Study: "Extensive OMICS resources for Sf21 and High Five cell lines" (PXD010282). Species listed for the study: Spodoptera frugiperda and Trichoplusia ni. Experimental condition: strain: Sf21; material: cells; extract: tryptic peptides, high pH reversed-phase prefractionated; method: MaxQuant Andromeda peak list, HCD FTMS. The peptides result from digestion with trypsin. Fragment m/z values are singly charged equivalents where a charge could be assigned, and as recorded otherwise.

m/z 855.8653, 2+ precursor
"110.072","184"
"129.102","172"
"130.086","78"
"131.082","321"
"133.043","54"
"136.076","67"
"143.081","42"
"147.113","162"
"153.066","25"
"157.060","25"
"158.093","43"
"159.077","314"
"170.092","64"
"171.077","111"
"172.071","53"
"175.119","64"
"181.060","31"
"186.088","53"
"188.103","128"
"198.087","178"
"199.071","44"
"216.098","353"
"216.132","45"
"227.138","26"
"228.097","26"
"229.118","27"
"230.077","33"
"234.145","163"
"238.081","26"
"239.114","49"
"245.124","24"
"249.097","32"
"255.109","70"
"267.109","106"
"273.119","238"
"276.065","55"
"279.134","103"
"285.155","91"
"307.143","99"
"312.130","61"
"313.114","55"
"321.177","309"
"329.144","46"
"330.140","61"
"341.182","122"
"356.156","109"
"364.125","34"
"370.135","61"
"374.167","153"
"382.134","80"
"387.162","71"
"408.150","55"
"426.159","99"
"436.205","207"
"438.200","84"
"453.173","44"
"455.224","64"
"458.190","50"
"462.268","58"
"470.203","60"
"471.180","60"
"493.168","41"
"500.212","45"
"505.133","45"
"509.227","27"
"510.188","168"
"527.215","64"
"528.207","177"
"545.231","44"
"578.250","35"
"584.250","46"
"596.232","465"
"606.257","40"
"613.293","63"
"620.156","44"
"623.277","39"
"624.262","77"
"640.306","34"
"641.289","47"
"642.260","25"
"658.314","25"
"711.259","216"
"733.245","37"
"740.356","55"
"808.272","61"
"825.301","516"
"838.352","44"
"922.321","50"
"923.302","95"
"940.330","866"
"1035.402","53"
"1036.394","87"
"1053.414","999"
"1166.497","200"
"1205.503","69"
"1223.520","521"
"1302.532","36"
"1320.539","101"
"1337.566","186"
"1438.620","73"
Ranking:
* SANTNGLLDNDC[+57.0215]DSSK 99%
Modifications: carbamidomethylation on C12; Explained intensity: 76%; Bond coverage: 14 of 15; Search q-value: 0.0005
Labelled peaks:
  129.10 y1-H2O
  130.09 y1-NH3
  131.08 a2
  133.04 Imm-C(cam)
  147.11 y1
  158.09 internal AN-CO
  159.08 b2
  172.07 internal NG
  186.09 internal AN
  188.10 internal NT-CO
  198.09 internal NT-H2O
  216.10 internal NT
  216.13 y2-H2O
  229.12 internal LD
  230.08 internal DN
  234.15 y2
  245.12 a3
  255.11 b3-H2O
  273.12 b3
  276.07 internal DC[+57.0215]
  285.16 internal NGL
  312.13 internal NTN-H2O
  321.18 y3
  330.14 internal NTN
  356.16 b4-H2O
  374.17 b4
  387.16 internal NTNG
  436.21 y4
  458.19 internal LDND
  470.20 b5-H2O
  471.18 b5-NH3
  505.13 internal DNDC[+57.0215]
  527.22 y9^2+
  528.21 b6-NH3
  545.23 b6
  596.23 y5
  640.31 b7-H2O
  641.29 b7-NH3
  658.31 b7
  711.26 y6
  808.27 y7-NH3
  825.30 y7
  922.32 y8-H2O
  923.30 y8-NH3
  940.33 y8
  1035.40 y9-H2O
  1036.39 y9-NH3
  1053.41 y9
  1166.50 y10
  1205.50 y11-H2O
  1223.52 y11
  1320.54 y12-NH3
  1337.57 y12
  1438.62 y13